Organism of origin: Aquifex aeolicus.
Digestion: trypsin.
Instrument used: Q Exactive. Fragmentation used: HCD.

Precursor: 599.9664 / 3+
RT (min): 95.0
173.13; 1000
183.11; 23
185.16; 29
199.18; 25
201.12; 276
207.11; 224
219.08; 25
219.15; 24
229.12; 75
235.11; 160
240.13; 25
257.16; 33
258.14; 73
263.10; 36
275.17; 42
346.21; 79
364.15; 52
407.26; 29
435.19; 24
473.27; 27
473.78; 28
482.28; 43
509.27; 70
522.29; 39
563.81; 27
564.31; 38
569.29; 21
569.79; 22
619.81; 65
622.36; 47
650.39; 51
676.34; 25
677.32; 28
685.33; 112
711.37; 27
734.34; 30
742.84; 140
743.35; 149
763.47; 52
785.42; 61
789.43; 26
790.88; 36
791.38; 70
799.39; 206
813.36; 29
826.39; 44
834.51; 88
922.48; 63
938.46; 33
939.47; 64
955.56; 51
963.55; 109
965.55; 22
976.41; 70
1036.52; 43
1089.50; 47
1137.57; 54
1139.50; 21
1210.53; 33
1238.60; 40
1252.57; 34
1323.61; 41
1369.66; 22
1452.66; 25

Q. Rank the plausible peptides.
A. TVIDMTTNHYLYAQK (0.99)

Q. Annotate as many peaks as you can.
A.
* 173.13 = a2
* 183.11 = b2-H2O
* 201.12 = b2
* 229.12 = int(ID)
* 257.16 = y2-H2O
* 258.14 = y2-NH3
* 275.17 = y2
* 346.21 = y3
* 509.27 = y4
* 569.29 = y9 2+
* 569.79 = y9 2+ iso1
* 619.81 = y10 2+
* 622.36 = y5
* 685.33 = y11 2+
* 734.34 = y12-NH3 2+
* 742.84 = y12 2+
* 743.35 = y12 2+ iso1
* 785.42 = y6
* 790.88 = y13-NH3 2+
* 799.39 = y13 2+
* 826.39 = b14 2+
* 922.48 = y7
* 1036.52 = y8
* 1137.57 = y9
* 1238.60 = y10
* 1369.66 = y11
Likely co-fragmented peptide: AYEALKDFIK [z=2] - b2 235.11, b3 364.15, y3 407.26, b4 435.19, y4 522.29, y5 650.39, y6 763.47, y7 834.51, b8 938.46, y8 963.55